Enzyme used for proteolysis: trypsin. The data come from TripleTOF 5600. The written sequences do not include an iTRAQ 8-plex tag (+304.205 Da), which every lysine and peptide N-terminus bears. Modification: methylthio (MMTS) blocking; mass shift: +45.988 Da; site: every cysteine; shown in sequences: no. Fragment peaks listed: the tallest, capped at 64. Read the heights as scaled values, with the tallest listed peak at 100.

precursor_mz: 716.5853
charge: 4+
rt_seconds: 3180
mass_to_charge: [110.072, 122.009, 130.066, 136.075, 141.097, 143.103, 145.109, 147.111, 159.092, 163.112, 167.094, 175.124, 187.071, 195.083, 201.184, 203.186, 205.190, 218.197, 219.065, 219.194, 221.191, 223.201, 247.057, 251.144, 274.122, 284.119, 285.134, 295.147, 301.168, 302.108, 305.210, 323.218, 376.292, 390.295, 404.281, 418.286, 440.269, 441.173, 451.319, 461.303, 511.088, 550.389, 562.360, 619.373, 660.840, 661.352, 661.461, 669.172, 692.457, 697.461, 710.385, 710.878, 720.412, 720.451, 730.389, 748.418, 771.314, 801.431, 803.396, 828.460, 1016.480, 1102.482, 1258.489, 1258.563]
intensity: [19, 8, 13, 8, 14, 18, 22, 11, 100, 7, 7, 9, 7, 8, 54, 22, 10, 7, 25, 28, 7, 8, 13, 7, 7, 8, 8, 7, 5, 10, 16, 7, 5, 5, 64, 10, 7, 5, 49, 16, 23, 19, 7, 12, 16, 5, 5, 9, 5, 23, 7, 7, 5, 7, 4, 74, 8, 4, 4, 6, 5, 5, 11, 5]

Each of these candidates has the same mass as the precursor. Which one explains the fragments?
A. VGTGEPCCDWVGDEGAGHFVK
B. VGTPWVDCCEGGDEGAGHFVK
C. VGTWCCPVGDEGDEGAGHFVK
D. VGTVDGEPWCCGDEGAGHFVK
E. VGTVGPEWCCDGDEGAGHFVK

Chosen: A (VGTGEPCCDWVGDEGAGHFVK). Ion types: b and y; matched: 11 for A, 7 for B, 8 for C, 7 for D and 7 for E.

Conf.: very high
Explained peaks: 451.319 -> y1, 550.389 -> y2, 697.461 -> y3, 660.840 -> y10++, 710.385 -> y11++, 404.281 -> b1, 461.303 -> b2, 562.360 -> b3, 619.373 -> b4, 748.418 -> b5, 1258.489 -> b9, 376.292 -> a1, 187.071 -> internal-GE, 247.057 -> internal-PC, 285.134 -> internal-HF, 110.072 -> imm H, 159.092 -> imm W